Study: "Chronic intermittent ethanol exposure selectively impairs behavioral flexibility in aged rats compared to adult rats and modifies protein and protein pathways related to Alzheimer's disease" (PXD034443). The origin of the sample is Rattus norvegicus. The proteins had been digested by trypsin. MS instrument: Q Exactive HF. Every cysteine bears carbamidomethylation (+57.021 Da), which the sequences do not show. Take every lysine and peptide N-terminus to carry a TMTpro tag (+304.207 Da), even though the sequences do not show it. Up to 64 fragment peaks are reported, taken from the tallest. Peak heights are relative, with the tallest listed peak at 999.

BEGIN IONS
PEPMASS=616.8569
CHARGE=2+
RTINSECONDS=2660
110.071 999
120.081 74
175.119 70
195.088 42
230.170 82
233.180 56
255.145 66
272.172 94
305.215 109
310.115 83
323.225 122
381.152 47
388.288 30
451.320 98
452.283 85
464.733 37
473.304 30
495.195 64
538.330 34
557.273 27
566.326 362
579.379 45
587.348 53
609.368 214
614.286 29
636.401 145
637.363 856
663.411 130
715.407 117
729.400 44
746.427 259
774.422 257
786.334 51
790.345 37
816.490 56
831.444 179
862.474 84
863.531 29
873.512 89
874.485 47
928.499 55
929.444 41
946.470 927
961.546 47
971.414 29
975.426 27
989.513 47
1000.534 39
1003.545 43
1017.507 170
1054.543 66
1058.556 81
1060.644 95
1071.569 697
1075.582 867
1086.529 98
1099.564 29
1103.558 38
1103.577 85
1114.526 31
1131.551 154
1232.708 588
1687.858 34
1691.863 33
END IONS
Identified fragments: 175.119 [y1 +R]; 272.172 [y2 +P]; 831.444 [y7]; 473.304 [b2 +PA]; 587.348 [b3 +N]; 715.407 [b4 +Q]; 862.474 [b5 +F]; 961.546 [b6 +V]; 255.145 [y2-NH3]; 1232.708 [parent]; 120.081 [imm. F]; 305.215 [cleaved tag]
Possible sequences:
- PANQFVPR [strong]
Mods: only the fixed ones; Chemical formula: C50[13C]7H90N14[15N]2O14; Theoretical neutral mass: 1231.6998 Da; Error: -0.4 ppm; Intensity explained: 16%; Bonds covered: 7 of 7; Protein's organism: Rattus norvegicus; Precursor neutral mass: 1231.699 Da; Order not fixed by the main ion series: none